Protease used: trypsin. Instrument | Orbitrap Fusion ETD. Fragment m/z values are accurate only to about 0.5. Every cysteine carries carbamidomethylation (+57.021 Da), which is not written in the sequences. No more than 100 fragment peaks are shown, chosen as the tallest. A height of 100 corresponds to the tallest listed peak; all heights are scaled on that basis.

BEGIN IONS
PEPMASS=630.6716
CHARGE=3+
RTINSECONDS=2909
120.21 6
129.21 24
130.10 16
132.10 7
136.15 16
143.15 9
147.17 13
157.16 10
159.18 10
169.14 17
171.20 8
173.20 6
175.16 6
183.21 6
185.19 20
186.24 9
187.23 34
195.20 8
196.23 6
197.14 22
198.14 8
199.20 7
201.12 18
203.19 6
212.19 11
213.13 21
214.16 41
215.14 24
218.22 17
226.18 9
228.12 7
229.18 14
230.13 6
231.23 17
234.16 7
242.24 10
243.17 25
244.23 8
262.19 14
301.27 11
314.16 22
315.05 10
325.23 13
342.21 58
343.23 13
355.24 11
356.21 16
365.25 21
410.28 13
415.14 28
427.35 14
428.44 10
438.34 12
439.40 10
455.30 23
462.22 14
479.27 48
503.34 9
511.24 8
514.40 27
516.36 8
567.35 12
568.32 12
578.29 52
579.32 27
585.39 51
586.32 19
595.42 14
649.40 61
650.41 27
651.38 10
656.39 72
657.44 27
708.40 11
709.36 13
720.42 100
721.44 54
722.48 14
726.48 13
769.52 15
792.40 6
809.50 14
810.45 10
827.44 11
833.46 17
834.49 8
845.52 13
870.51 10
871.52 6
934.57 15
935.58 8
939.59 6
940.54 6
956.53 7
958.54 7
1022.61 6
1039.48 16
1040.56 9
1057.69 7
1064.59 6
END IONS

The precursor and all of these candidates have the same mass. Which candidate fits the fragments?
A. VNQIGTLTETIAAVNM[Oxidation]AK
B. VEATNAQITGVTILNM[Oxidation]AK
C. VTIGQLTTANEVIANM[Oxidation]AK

Answer: A
Matches among the b and y ions: 18 for A, 8 for B and 9 for C.

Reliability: 99%
Peak identities: [(147.17, "y1 +K"), (218.22, "y2 +A"), (365.25, "y3 +M[Oxidation]"), (183.21, "y3++"), (479.27, "y4 +N"), (578.29, "y5 +V"), (649.40, "y6 +A"), (720.42, "y7 +A"), (833.46, "y8 +I"), (934.57, "y9 +T"), (214.16, "b2 +VN"), (342.21, "b3 +Q"), (455.30, "b4 +I"), (726.48, "b7 +GTL"), (827.44, "b8 +T"), (956.53, "b9 +E"), (1057.69, "b10 +T"), (201.12, "y2-NH3"), (462.22, "y4-NH3"), (197.14, "b2-NH3"), (708.40, "b7-H2O"), (809.50, "b8-H2O"), (939.59, "b9-NH3"), (427.35, "a4"), (325.23, "b3-NH3 or y6++"), (585.39, "a6 or b11++"), (650.41, "y6 isotope"), (721.44, "y7 isotope"), (834.49, "y8 isotope"), (935.58, "y9 isotope")]